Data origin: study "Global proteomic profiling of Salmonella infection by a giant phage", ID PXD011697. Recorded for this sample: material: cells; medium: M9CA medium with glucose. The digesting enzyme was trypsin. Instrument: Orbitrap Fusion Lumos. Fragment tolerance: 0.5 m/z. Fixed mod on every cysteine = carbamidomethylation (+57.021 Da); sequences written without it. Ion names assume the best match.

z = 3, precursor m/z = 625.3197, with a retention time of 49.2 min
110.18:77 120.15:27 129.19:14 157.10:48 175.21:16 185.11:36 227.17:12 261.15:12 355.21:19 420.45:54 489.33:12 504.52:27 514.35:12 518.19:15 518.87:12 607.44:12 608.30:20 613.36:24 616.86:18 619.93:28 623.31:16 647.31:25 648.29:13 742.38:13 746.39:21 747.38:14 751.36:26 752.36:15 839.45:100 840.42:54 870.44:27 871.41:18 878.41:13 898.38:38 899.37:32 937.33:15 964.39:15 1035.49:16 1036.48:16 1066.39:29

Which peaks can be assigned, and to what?
- 175.21: y1
- 514.35: y4
- 613.36: y5
- 742.38: y6
- 839.45: y7
- 420.45: y7 2+
- 623.31: b5
- 751.36: b6
- 898.38: b7
- 1035.49: b8
- 518.19: b8 2+
- 157.10: y1-H2O
- 110.18: H immonium
- 120.15: F immonium
- 752.36: b6 isotope
- 840.42: y7 isotope

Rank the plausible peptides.
RFYGVQFHPEVTHTR (firm, 99%)

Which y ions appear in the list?
y1, y4, y5, y6 and y7.

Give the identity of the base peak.
At m/z 839.45: y7, corresponding to the last 7 residues (PEVTHTR), charge 1+.

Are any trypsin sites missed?
1 missed, following R1.